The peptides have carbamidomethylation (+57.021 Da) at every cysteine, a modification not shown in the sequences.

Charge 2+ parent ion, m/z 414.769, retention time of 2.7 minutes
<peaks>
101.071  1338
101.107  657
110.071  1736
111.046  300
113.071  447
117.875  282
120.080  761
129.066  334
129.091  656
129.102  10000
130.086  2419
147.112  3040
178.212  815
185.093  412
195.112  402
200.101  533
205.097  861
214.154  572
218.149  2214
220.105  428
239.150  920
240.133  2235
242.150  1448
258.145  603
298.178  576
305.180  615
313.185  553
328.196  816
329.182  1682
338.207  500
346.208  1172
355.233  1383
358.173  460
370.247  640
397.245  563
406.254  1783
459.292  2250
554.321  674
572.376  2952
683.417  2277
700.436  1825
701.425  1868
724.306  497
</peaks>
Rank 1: KQLLQAK
Confidence: 0.60
Not ruled out: KQILQAK (prob. 0.40)
The sequence fits with Ile and with Leu.
Measured neutral mass: 827.523 Da
What each peak is for the first candidate: 129.10 = y1-18 | 147.11 = y1 | 572.38 = y5 | 130.09 = y1-17 | 459.29 = y4 | 240.13 = b2-17 | 218.15 = y2 | 700.44 = y6 | 406.25 = prec-17^2 | 329.18 = y3-17 | 242.15 = int QL | 355.23 = int QLL | 101.07 = imm Q | 346.21 = y3 | 239.15 = b2-18 | 328.20 = y3-18 | 101.11 = a1 | 370.25 = b3 | 214.15 = int QL-28 | 313.19 = int LQA | 200.10 = int QA

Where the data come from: Sample conditions: material: cells. Digestion: trypsin. Spectrometer: Orbitrap Fusion Lumos.